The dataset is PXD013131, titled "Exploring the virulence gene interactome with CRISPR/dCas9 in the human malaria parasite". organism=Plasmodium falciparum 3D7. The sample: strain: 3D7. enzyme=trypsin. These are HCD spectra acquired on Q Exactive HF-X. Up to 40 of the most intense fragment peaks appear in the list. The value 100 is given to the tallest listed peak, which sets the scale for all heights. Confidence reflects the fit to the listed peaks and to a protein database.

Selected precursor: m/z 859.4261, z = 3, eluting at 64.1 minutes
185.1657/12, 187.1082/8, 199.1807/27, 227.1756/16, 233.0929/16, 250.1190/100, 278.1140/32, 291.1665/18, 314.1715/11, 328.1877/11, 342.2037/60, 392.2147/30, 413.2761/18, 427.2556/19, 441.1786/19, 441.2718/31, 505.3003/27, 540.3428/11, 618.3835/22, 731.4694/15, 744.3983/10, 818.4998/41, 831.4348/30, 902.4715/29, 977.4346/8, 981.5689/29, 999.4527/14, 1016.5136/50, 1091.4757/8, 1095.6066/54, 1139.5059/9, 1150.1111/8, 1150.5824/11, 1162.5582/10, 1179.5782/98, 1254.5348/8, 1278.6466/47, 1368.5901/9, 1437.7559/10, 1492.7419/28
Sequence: NYYENNKNVDNINYSLLLTSGK
How sure: high, 99%
Formula: C113H174N30O39 | Calculated mass: 2575.2554 Da | Error: +0.4 ppm | Intensity explained: 47% | Cleavages seen: 13 of 21 | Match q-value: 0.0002 | Residues the ladder does not order: N1-Y2, E4-V9, S20-K22
Peak labels:
ion	m/z
y2-NH3	187.11
int LL-CO	199.18
int LL	227.18
a2	250.12
b2	278.11
y3	291.17
y4	392.21
b3	441.18
y5	505.30
y6	618.38
y7	731.47
y8	818.50
y9	981.57
y10	1095.61
b9	1139.51
b10	1254.53
b11	1368.59
y13	1437.76